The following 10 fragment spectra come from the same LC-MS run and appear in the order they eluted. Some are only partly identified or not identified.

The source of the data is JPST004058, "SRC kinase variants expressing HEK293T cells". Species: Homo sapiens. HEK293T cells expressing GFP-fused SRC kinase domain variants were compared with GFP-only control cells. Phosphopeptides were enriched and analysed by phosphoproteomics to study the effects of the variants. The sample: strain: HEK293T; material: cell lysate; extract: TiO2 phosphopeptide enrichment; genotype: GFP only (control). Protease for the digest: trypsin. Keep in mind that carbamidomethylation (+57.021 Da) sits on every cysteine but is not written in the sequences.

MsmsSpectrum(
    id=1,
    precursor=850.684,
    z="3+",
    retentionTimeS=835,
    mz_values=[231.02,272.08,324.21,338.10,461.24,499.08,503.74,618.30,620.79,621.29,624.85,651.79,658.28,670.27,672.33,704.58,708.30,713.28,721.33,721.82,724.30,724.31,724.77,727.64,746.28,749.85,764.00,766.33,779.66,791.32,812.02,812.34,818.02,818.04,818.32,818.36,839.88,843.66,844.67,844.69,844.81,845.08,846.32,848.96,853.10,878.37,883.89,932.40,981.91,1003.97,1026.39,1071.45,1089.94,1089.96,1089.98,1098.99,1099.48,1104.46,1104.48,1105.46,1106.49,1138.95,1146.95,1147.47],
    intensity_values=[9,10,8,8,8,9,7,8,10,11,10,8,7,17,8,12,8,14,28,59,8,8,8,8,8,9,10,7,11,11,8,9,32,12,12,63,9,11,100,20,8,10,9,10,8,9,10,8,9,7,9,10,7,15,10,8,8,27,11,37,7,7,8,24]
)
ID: EQDSEVSEDTKS[+79.9663]EEKETEENK
ID confidence: 25%
Also possible: EQDSEVSEDTKSEEKET[+79.9663]EENK (15%); EQDSEVSEDT[+79.9663]KSEEKETEENK (10%)
Too few site-determining ions to place the modification firmly.
Ions assigned under the best match:
y8++ 503.74
b6-H2O 670.27
y12++ 766.33
prec-H3PO4+++ 818.02
prec-H3PO4+++ iso1 818.36
prec-H2O+++ 844.67
y19++ 1146.95

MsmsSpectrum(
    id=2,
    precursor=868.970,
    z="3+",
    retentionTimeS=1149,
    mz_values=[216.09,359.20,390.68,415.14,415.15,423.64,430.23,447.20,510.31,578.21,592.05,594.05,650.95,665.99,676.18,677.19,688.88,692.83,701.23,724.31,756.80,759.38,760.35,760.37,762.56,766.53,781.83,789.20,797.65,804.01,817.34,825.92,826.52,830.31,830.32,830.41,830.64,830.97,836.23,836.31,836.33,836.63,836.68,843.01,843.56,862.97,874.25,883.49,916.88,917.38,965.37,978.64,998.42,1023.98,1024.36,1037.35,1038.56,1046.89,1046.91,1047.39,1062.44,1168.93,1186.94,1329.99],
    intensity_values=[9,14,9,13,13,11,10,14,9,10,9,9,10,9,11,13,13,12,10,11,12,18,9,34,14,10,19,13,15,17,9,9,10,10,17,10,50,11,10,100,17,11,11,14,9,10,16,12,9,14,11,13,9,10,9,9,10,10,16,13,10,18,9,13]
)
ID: S[+79.9663]TDEYS[+79.9663]EADEEEEEEEGKPSR
ID confidence: 80%
Also possible: ST[+79.9663]DEYS[+79.9663]EADEEEEEEEGKPSR (10%)
Too few site-determining ions to place the modification firmly.
Source protein: Remodeling and spacing factor 1 (RSF1, Q96T23)
Ions assigned under the best match:
y3 359.20
b4-H3PO4 415.15
b5-H3PO4 578.21
b5 676.18
y12++ 724.31
y13++ 781.83
y14++ 817.34
prec-H3PO4+++ 836.31
prec-H2O+++ 862.97
b7-H3PO4 874.25
y16++ 965.37
y17++ 1046.89
y17++ iso1 1047.39
y18-H3PO4++ 1062.44
y19++ 1168.93

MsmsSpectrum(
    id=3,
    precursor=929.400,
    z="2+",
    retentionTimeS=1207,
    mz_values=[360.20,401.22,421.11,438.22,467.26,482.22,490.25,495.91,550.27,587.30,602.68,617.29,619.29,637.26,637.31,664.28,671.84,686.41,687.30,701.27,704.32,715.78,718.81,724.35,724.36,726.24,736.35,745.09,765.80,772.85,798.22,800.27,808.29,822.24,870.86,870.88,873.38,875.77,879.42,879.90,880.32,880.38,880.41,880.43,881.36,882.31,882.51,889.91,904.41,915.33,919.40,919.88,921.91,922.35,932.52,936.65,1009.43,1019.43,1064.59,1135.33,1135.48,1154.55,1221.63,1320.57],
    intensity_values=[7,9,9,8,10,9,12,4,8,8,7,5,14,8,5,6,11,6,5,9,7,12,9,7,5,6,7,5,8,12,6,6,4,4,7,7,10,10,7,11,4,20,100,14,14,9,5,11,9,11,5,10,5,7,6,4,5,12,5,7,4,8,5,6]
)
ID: RS[+79.9663]LTVSDDAESSEPER
ID confidence: 75%
Also possible: RSLT[+79.9663]VSDDAESSEPER (20%)
Too few site-determining ions to place the modification firmly.
Source protein: Biorientation of chromosomes in cell division protein 1-like 1 (BOD1L1, Q8NFC6)
Ions assigned under the best match:
y3 401.22
y5 617.29
b5-H2O 619.29
b5 637.31
y6-NH3 687.30
y6 704.32
b6 724.35
prec-H3PO4++ 880.41
y8 904.41
y9 1019.43
y12 1320.57

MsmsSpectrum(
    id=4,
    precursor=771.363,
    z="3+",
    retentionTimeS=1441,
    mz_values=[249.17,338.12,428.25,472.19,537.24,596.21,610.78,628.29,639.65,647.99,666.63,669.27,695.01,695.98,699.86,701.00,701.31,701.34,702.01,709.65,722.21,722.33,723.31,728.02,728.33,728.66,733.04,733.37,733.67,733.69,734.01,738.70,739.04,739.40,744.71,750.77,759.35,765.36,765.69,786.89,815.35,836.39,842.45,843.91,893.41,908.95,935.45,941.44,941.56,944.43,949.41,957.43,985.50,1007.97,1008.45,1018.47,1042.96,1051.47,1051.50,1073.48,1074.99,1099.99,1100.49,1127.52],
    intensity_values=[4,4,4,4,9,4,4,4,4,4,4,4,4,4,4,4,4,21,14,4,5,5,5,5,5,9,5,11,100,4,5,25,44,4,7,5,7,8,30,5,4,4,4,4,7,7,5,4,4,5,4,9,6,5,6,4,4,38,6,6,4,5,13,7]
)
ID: IPSTENSSQEISVEERT[+79.9663]PTK
ID confidence: 75%
Also possible: IPSTENSSQEISVEERTPT[+79.9663]K (15%); IPSTENSSQEIS[+79.9663]VEERTPTK (10%)
Too few site-determining ions to place the modification firmly.
Source protein: Msx2-interacting protein (SPEN, Q96T58)
Ions assigned under the best match:
y4-H3PO4 428.25
int. EERT[+79.9663] 596.21
y12-H3PO4++ 699.86
y18+++ 701.31
y19+++ 733.67
prec-H3PO4+++ 738.70
prec-H3PO4+++ iso1 739.04
prec-H2O+++ 765.36
prec-NH3+++ 765.69
y14-H3PO4++ 786.89
y7-H3PO4 842.45
y15-H3PO4++ 843.91
b17-H3PO4++ 935.45
b9 944.43
y16++ 957.43
y17++ 1007.97
y18-NH3++ 1042.96
y18++ 1051.47
b10 1073.48
b19-NH3++ 1074.99
y19++ 1099.99
y19++ iso1 1100.49

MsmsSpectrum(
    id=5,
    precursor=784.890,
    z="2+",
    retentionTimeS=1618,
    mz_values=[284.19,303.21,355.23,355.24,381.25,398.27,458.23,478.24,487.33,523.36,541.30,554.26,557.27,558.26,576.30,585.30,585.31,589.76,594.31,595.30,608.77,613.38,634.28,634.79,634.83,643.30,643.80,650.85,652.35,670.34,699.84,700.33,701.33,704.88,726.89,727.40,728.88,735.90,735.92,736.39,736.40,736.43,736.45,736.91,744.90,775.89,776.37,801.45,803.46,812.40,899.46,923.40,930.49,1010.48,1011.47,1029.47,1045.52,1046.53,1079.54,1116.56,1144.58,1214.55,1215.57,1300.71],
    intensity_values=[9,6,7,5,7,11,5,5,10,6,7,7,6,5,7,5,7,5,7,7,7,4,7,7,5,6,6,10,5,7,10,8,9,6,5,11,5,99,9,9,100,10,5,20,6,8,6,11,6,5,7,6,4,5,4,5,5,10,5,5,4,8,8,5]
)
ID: GILAADESTGS[+79.9663]IAKR
ID confidence: 90%
Also possible: GILAADEST[+79.9663]GSIAKR (10%)
Too few site-determining ions to place the modification firmly.
Calculated monoisotopic mass: 1567.7607 Da
Matched intensity: 58%
Source protein: Fructose-bisphosphate aldolase A (ALDOA, P04075)
Ions assigned under the best match:
b3 284.19
y2 303.21
b4 355.23
y4 487.33
b6 541.30
y12-H3PO4++ 594.31
y6-H3PO4 613.38
y12-H2O++ 634.28
y12++ 643.30
y12++ iso1 643.80
y13-H3PO4++ 650.85
b7 670.34
y13++ 699.84
prec-H3PO4++ 735.90
prec-H3PO4++ iso1 736.40
prec-H2O++ 775.89
prec-NH3++ 776.37
y8-H3PO4 801.45
y7 812.40
y9-H3PO4 930.49
y9-H2O 1010.48
y9-NH3 1011.47
y10-H3PO4 1045.52
y11-H3PO4 1116.56
y11 1214.55
y13-H3PO4 1300.71

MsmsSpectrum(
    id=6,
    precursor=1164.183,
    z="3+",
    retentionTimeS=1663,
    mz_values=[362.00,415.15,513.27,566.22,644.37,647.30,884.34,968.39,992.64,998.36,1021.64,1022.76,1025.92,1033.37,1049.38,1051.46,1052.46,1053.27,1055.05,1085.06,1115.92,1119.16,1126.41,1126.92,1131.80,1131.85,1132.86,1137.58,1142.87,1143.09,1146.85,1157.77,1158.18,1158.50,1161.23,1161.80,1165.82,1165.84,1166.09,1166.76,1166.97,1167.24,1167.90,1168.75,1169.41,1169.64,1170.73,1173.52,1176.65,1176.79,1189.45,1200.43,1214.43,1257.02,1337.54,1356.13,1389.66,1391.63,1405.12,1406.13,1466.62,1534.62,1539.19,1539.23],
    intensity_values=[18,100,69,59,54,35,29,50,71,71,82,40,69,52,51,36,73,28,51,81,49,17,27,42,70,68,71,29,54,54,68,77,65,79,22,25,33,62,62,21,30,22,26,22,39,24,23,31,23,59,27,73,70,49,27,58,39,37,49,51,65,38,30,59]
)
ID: GGQGDPAVPAQQPADPSTPERQSS[+79.9663]PS[+79.9663]GSEQLVR
ID confidence: 25%
Also possible: GGQGDPAVPAQQPADPSTPERQSS[+79.9663]PSGS[+79.9663]EQLVR (15%); GGQGDPAVPAQQPADPSTPERQS[+79.9663]SPS[+79.9663]GSEQLVR (5%)
Too few site-determining ions to place the modification firmly.
Ions assigned under the best match:
b5 415.15
b7-NH3 566.22
y5 644.37
y18++ 1051.46
y9 1052.46
prec-H2O+++ 1158.18
prec-NH3+++ 1158.50
y22++ 1257.02
y25-H3PO4++ 1356.13
b15 1389.66
y25++ 1405.12

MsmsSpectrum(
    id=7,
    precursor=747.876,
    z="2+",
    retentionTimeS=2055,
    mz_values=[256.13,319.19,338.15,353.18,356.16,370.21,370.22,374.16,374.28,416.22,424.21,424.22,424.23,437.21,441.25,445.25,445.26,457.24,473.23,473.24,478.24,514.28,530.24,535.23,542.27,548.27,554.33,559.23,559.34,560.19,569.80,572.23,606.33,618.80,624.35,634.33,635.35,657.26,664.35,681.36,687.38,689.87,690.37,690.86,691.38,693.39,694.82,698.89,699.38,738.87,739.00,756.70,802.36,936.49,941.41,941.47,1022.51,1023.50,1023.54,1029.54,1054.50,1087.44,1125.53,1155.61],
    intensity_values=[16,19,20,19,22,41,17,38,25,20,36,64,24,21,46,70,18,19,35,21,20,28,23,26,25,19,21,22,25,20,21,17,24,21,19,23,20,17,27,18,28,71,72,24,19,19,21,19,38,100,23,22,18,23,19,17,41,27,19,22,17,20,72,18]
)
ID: QLQALS[+79.9663]SELAQAR
ID confidence: 50%
Also possible: QLQALSS[+79.9663]ELAQAR (35%)
Too few site-determining ions to place the modification firmly.
Source protein: Radixin (RDX, P35241)
Ions assigned under the best match:
b3-NH3 353.18
b3 370.21
b4-NH3 424.22
b4 441.25
y4 445.25
y10-H3PO4++ 514.28
b5 554.33
y6 687.38
prec-H3PO4++ 698.89
prec-H2O++ 738.87
y8 941.41
b10-H3PO4 1023.54
y9 1054.50
y10 1125.53
y11-H3PO4 1155.61

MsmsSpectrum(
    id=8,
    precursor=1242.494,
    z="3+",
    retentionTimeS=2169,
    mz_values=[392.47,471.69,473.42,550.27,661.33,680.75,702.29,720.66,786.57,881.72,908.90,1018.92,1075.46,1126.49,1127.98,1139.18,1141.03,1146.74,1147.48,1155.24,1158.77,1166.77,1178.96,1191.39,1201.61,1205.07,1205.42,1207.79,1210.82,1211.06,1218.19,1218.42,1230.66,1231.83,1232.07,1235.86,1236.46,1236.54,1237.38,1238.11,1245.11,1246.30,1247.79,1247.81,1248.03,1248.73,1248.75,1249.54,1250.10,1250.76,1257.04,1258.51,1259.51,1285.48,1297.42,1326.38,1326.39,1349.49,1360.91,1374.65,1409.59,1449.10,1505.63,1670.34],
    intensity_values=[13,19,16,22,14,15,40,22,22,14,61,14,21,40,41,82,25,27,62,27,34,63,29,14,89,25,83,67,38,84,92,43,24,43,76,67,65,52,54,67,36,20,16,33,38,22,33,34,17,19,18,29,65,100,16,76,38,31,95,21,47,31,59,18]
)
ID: GEKEEEEEEEEEINIYAVTEEES[+79.9663]DEEGSQEK
ID confidence: 40%
Also possible: GEKEEEEEEEEEINIYAVTEEESDEEGS[+79.9663]QEK (10%); GEKEEEEEEEEEINIYAVT[+79.9663]EEESDEEGSQEK (5%)
Too few site-determining ions to place the modification firmly.
Ions assigned under the best match:
b8-H2O++ 471.69
b6 702.29
b15++ 908.90
b18++ 1075.46

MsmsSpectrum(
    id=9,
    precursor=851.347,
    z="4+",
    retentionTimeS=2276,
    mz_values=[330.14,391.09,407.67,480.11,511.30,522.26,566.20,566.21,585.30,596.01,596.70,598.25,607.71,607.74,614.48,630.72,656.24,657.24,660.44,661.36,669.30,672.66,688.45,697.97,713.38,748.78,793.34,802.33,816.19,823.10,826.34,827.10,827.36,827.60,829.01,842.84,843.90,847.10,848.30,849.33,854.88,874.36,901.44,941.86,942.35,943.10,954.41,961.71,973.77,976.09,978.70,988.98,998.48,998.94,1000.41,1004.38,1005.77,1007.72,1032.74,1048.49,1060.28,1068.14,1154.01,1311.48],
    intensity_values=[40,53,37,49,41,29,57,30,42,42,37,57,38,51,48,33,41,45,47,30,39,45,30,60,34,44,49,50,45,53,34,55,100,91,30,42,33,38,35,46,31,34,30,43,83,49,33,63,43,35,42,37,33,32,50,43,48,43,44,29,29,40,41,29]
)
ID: CDDSPRT[+79.9663]PSNTPSAEADWS[+79.9663]PGLELHPDYK
ID confidence: 45%
Also possible: CDDS[+79.9663]PRTPSNTPSAEADWS[+79.9663]PGLELHPDYK (25%); CDDSPRTPS[+79.9663]NTPSAEADWS[+79.9663]PGLELHPDYK (5%)
Too few site-determining ions to place the modification firmly.
Ions assigned under the best match:
b3 391.09
b7-H3PO4++ 407.67
y4 522.26
b10-H2O++ 596.70
b11++ 656.24
y18+++ 697.97
prec-NH3++++ 847.10
y7 901.44
y16++ 954.41
y20++ 1154.01
b11 1311.48

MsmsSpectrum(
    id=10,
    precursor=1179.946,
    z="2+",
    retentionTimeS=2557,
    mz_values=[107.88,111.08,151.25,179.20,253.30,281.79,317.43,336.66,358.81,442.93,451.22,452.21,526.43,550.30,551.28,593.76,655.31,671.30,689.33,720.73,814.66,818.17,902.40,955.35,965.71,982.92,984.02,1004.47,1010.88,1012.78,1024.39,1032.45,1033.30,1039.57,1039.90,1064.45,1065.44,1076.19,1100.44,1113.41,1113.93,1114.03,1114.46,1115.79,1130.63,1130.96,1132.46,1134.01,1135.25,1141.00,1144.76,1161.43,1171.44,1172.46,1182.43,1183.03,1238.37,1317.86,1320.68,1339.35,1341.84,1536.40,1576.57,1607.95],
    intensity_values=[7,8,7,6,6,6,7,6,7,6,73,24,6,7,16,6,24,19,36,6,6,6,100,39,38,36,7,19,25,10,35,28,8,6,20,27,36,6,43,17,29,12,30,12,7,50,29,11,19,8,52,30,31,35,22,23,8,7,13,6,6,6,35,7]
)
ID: VEAKEESEES[+79.9663]DEDM[+15.9949]GFGLFD
ID confidence: 85%
Also possible: VEAKEES[+79.9663]EESDEDM[+15.9949]GFGLFD (5%)
Too few site-determining ions to place the modification firmly.
Calculated monoisotopic mass: 2357.8770 Da
Matched intensity: 29%
Ions assigned under the best match:
y4 451.22
y6 655.31
b8 902.40
b18++ 1039.90
b19-H3PO4++ 1064.45
b19++ 1113.41
prec-H3PO4++ 1130.96
y10 1161.43
prec-NH3++ 1171.44